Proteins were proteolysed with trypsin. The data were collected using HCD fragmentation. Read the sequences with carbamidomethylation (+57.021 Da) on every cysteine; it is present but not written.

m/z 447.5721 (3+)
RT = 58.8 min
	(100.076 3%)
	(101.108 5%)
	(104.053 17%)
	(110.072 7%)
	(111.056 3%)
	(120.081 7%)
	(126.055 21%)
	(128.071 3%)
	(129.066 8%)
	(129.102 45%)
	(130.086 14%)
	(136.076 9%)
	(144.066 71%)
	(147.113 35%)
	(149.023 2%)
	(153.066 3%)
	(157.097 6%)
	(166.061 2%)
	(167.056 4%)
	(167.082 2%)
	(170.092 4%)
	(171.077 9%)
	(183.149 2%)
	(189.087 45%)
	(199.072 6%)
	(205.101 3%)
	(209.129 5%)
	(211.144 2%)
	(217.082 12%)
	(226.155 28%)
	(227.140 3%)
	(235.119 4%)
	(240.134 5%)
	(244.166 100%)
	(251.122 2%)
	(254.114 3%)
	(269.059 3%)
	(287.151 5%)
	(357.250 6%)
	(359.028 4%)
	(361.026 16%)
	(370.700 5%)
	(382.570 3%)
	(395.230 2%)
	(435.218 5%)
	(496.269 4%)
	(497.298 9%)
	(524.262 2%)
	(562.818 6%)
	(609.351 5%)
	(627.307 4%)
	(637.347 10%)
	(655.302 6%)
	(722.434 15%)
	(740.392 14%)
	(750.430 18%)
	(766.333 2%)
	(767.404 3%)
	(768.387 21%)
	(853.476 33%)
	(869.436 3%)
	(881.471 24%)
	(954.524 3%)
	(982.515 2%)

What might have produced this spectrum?
- DTMFRGYLLPK (99%)

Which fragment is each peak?
147.11 -> y1, 244.17 -> y2, 357.25 -> y3, 497.30 -> y8++, 562.82 -> y9++, 217.08 -> b2, 129.10 -> y1-H2O, 130.09 -> y1-NH3, 226.16 -> y2-H2O, 227.14 -> y2-NH3, 199.07 -> b2-H2O, 189.09 -> a2, 435.22 -> internal MFR, 524.26 -> internal FRGY, 101.11 -> K immonium, 104.05 -> M immonium, 120.08 -> F immonium, 136.08 -> Y immonium

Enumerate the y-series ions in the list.
y1, y2, y3, y8 and y9.